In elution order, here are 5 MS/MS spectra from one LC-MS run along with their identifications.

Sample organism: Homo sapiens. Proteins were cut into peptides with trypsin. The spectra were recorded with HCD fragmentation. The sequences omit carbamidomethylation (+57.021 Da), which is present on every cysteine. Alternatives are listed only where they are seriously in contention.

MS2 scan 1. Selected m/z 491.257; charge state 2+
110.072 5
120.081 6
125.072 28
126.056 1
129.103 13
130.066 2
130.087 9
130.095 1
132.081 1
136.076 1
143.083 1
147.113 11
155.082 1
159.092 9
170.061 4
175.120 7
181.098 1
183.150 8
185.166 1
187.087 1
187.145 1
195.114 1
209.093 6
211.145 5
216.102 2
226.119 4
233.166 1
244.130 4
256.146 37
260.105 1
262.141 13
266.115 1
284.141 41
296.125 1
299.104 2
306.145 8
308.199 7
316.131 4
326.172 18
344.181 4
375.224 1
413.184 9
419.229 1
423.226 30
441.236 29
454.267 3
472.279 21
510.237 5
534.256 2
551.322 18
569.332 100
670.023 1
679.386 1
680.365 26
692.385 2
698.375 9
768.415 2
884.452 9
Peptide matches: {"PWEPPLDK": "firm, 99%"}
Modifications: none; Calculated mass: 980.4967 Da; Explained intensity: 76%; Measured neutral mass: 980.499 Da
Peak assignments: 129.103 = y1-H2O, 130.087 = y1-NH3, 147.113 = y1, 159.092 = immonium W, 183.150 = internal PL-CO, 195.114 = internal PP, 211.145 = internal PL, 244.130 = y2-H2O, 256.146 = a2, 262.141 = y2, 284.141 = b2, 308.199 = internal PPL, 316.131 = internal WE, 326.172 = internal PLD, 375.224 = y3, 413.184 = b3, 423.226 = internal PPLD, 454.267 = y4-H2O, 472.279 = y4, 510.237 = b4, 551.322 = y5-H2O, 569.332 = y5, 680.365 = y6-H2O, 698.375 = y6, 884.452 = y7

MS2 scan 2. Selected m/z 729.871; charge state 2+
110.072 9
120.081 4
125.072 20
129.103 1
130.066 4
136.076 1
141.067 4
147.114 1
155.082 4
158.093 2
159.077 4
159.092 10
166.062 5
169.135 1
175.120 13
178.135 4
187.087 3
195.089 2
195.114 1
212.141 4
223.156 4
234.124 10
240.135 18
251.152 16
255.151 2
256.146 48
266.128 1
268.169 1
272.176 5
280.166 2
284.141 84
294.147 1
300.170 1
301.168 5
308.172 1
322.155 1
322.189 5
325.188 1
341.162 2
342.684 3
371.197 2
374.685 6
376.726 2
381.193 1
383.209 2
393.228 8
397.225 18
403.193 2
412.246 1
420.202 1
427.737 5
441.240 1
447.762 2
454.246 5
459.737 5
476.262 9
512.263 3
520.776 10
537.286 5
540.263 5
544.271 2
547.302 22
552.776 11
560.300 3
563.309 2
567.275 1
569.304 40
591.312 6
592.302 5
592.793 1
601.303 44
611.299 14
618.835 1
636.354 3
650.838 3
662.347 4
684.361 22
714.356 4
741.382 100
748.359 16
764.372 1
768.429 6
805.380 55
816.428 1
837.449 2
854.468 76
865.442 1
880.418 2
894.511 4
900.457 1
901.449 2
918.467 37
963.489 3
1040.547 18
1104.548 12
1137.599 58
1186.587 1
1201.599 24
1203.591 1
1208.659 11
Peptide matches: {"GTVPWLGHAM(ox)AFR": "firm, 99%"}
Modifications: oxidation on M10; Calculated mass: 1457.7238 Da; Explained intensity: 69%; Measured neutral mass: 1457.727 Da
Peak assignments: 110.072 = immonium H, 120.081 = immonium F, 141.067 = b2-H2O, 158.093 = y1-NH3, 159.077 = b2, 159.092 = immonium W, 175.120 = y1, 240.135 = b3-H2O, 266.128 = internal GHA, 308.172 = internal LGH, 322.189 = y2, 342.684 = y6-CH4SO(2+), 371.197 = y7-CH4SO(2+), 374.685 = y6(2+), 383.209 = internal VPW, 393.228 = y3, 397.225 = internal PWL, 403.193 = y7(2+), 427.737 = y8-CH4SO(2+), 454.246 = internal PWLG, 459.737 = y8(2+), 476.262 = y4-CH4SO, 520.776 = y9-CH4SO(2+), 540.263 = y4, 547.302 = y5-CH4SO, 552.776 = y9(2+), 569.304 = y10-CH4SO(2+), 592.793 = y10-NH3(2+), 601.303 = y10(2+), 611.299 = y5, 618.835 = y11-CH4SO(2+), 636.354 = b6-H2O, 650.838 = y11(2+), 662.347 = internal PWLGHA, 684.361 = y6-CH4SO, 741.382 = y7-CH4SO, 748.359 = y6, 805.380 = y7, 854.468 = y8-CH4SO, 918.467 = y8, 1040.547 = y9-CH4SO, 1104.548 = y9, 1137.599 = y10-CH4SO, 1201.599 = y10

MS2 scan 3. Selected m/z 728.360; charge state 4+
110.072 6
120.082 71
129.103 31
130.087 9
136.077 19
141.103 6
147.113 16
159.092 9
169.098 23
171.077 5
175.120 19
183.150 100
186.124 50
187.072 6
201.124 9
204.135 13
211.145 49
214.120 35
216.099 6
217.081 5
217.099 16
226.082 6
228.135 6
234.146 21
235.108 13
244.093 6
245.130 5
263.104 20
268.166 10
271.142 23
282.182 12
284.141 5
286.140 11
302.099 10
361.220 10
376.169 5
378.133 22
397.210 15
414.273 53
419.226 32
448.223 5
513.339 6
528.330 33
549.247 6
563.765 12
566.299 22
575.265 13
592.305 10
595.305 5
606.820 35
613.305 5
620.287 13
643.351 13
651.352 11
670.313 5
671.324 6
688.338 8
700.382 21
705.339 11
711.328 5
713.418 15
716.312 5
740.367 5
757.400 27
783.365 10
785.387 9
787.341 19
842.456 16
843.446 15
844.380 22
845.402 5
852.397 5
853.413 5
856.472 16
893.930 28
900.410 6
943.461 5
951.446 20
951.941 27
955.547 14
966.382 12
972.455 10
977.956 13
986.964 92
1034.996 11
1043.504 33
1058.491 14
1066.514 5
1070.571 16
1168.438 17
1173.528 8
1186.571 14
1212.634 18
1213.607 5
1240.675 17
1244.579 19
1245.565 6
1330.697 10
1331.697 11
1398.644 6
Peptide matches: {"(ac)-QMLQGKPLADTMRPDTLQDYFGQSK": "firm, 99%"}
Modifications: acetylation on the N-terminus; Calculated mass: 2909.4052 Da; Explained intensity: 33%; Measured neutral mass: 2909.411 Da
Peak assignments: 120.082 = immonium F, 129.103 = y1-H2O, 130.087 = y1-NH3, 136.077 = immonium Y, 147.113 = y1, 171.077 = b1, 234.146 = y2, 282.182 = internal PLA, 397.210 = internal PLAD, 419.226 = y4, 566.299 = y5, 613.305 = b11(2+), 670.313 = b12-NH3(2+), 844.380 = y7, 893.930 = y15(2+), 951.446 = y16(2+), 951.941 = y16(2+) 13C, 972.455 = y8, 977.956 = y17-H2O(2+), 986.964 = y17(2+), 1034.996 = y18-NH3(2+), 1043.504 = y18(2+), 1186.571 = y10, 1398.644 = y12

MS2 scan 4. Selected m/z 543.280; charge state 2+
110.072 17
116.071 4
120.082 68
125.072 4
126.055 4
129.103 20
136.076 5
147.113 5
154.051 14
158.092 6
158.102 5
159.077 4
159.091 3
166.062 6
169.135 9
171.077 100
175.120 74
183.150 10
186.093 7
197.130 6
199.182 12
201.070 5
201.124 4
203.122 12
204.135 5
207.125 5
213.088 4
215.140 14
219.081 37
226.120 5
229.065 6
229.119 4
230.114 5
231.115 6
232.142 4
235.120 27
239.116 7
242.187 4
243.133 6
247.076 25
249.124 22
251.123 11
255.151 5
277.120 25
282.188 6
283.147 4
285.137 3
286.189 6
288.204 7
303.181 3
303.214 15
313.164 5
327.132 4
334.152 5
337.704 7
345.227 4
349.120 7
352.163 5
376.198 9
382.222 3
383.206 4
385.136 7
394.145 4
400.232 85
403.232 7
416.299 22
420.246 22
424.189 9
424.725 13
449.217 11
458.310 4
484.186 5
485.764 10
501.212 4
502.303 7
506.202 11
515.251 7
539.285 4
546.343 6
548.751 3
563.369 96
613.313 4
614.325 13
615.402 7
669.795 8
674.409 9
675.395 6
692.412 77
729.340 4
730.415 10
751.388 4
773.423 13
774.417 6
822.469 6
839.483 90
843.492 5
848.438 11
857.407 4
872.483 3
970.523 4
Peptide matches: {"N(deam)MFEFLKR": "firm, 99%"}
Modifications: deamidation on N1; Calculated mass: 1084.5376 Da; Explained intensity: 48%; Measured neutral mass: 1084.545 Da
Peak assignments: 120.082 = immonium F, 158.092 = y1-NH3, 175.120 = y1, 219.081 = a2, 229.065 = b2-H2O, 242.187 = internal LK, 247.076 = b2, 249.124 = internal FE-CO, 277.120 = internal FE, 282.188 = y4(2+), 286.189 = y2-NH3, 303.214 = y2, 337.704 = y5-H2O(2+), 394.145 = b3, 416.299 = y3, 420.246 = y6(2+), 424.189 = internal FEF, 485.764 = y7(2+), 546.343 = y4-NH3, 563.369 = y4, 692.412 = y5, 839.483 = y6, 970.523 = y7

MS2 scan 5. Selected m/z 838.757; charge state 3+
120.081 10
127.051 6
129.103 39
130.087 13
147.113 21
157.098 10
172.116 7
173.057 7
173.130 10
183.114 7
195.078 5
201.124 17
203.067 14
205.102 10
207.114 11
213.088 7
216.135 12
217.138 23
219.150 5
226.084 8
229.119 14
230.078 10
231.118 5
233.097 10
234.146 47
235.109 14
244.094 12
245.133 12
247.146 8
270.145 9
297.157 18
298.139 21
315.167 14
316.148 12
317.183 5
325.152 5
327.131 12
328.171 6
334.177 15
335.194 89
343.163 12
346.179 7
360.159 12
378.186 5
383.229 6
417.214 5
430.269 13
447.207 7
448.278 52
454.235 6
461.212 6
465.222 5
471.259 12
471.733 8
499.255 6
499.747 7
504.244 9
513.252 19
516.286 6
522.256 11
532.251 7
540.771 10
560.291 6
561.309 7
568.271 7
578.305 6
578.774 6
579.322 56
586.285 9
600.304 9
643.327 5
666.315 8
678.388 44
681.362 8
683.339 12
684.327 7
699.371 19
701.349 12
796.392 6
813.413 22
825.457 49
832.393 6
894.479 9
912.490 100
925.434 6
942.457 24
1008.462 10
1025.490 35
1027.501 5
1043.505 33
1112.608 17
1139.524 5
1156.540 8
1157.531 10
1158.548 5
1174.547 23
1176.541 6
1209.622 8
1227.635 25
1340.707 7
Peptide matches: {"GDGLKDLNETMLDSLSFVMLTSK": "firm, 99%"}
Modifications: none; Calculated mass: 2513.2393 Da; Explained intensity: 80%; Measured neutral mass: 2513.249 Da
Peak assignments: 120.081 = immonium F, 129.103 = y1-H2O, 130.087 = y1-NH3, 147.113 = y1, 173.057 = b2, 173.130 = internal SL-CO, 183.114 = internal SL-H2O, 201.124 = internal SL, 203.067 = internal DS, 205.102 = internal TM-CO, 207.114 = internal SF-CO, 216.135 = y2-H2O, 217.138 = internal ML-CO, 219.150 = internal FV-CO, 226.084 = internal NE-H2O, 229.119 = internal DL, 230.078 = b3, 231.118 = internal VM, 233.097 = internal TM, 234.146 = y2, 235.109 = internal SF, 244.094 = internal NE, 245.133 = internal ML, 247.146 = internal FV, 315.167 = a4, 317.183 = y3-H2O, 325.152 = b4-H2O, 328.171 = internal TML-H2O, 334.177 = internal SFV, 335.194 = y3, 343.163 = b4, 346.179 = internal TML, 360.159 = internal MLD, 378.186 = internal FVM, 430.269 = y4-H2O, 448.278 = y4, 454.235 = b5-NH3, 461.212 = internal TMLD, 465.222 = internal SFVM, 471.259 = b5, 471.733 = b9(2+), 513.252 = b10-H2O(2+), 522.256 = b10(2+), 561.309 = y5-H2O, 568.271 = b6-H2O, 578.774 = b11-H2O(2+), 579.322 = y5, 586.285 = b6, 678.388 = y6, 681.362 = b7-H2O, 699.371 = b7, 796.392 = b8-NH3, 813.413 = b8, 825.457 = y7, 894.479 = y8-H2O, 912.490 = y8, 925.434 = b9-NH3, 942.457 = b9, 1025.490 = b10-H2O, 1043.505 = b10, 1112.608 = y10, 1156.540 = b11-H2O, 1174.547 = b11, 1209.622 = y11-H2O, 1227.635 = y11